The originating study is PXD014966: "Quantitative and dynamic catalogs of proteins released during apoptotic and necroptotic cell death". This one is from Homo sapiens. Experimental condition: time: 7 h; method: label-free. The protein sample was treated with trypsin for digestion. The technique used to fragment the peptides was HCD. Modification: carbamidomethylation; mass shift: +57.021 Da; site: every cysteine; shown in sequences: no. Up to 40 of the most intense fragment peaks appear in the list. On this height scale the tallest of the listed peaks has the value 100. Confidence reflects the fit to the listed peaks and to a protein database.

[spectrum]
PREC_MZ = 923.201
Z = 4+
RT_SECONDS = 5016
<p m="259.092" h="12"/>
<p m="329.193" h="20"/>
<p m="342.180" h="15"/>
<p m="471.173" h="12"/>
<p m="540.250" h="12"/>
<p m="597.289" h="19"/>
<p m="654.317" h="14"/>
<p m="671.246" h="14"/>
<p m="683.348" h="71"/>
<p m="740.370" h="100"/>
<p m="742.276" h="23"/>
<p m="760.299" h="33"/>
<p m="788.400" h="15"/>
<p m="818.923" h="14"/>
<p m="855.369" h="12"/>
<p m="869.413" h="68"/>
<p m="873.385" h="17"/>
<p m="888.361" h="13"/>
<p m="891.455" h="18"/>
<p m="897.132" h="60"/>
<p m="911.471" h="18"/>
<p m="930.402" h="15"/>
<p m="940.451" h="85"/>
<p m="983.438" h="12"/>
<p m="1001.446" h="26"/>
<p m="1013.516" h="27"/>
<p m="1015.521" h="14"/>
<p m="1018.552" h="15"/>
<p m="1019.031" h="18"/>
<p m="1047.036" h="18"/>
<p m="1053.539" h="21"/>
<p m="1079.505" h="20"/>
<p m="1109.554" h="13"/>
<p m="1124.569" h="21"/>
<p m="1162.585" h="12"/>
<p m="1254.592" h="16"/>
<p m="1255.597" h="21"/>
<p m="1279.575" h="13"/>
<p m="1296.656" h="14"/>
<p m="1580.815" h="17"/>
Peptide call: EEETEAAIGAPPTATEGPETKPVLM(+15.99)ALAEGPGAEGPR, 0.90
Mods: oxidation on M25; Formula: C157H253N41O59S; Calculated monoisotopic mass: 3688.7778 Da; Explained intensity: 73%; Backbone bonds with an ion: 15 of 36; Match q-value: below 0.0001; Protein's organism: Homo sapiens; Stretches of unproven order: E3-A7, P12-E16, G17-K21, P22-M25, P31-E34, G35-R37
Peak labels:
| m/z | ion |
|---|---|
| 259.092 | b2 |
| 329.193 | y3 |
| 342.180 | y7^2 |
| 471.173 | b4-H2O |
| 597.289 | int(PPTATE) |
| 671.246 | b6-H2O |
| 683.348 | y7 |
| 740.370 | y8 |
| 760.299 | b7 |
| 855.369 | b8-H2O |
| 869.413 | y9 |
| 873.385 | b8 |
| 897.132 | y27^3 |
| 930.402 | b9 |
| 940.451 | y10 |
| 983.438 | b10-H2O |
| 1001.446 | b10 |
| 1047.036 | y21^2 |
| 1053.539 | y11 |
| 1124.569 | y12 |
| 1254.592 | y13-NH3 |
| 1255.597 | y13-NH3 iso1 |
| 1296.656 | y26^2 |
| 1580.815 | y16 |